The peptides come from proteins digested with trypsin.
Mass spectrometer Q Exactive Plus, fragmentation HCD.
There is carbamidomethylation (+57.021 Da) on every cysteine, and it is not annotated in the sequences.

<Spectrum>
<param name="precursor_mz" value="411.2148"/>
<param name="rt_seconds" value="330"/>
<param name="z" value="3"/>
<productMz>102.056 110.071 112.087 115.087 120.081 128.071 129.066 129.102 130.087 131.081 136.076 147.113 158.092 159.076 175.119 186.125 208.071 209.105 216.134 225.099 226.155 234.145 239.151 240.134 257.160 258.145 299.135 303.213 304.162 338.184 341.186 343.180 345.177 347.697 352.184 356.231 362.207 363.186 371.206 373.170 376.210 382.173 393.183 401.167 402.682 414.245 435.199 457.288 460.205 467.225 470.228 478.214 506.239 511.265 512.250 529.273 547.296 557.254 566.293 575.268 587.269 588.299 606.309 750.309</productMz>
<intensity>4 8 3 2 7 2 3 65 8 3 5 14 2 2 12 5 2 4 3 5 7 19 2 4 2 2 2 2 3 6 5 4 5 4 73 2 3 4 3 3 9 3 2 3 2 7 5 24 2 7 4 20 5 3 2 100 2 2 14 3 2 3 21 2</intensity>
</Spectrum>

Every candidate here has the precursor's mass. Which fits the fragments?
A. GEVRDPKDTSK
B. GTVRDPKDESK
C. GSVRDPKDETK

Answer: B

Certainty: high
Ion assignments:
- 529.273: b5
- 352.184: y6(2+)
- 129.102: y1-H2O
- 606.309: y5
- 478.214: y4
- 234.145: y2
- 147.113: y1
- 130.087: y1-NH3
- 226.155: internal-PK
- 414.245: b4
- 345.177: y3-H2O
- 343.180: y6-H2O(2+)
- 470.228: internal-PKDE
- 240.134: b3-H2O
- 102.056: imm(E)
- 363.186: y3
- 588.299: y5-H2O
- 216.134: y2-H2O
- 112.087: imm(R-NH3)
- 371.206: internal-VRD
- 373.170: internal-KDE
- 511.265: b5-H2O
- 131.081: a2
- 512.250: b5-NH3
- 159.076: b2
- 557.254: internal-PKDES
- 460.205: y4-H2O
- 258.145: b3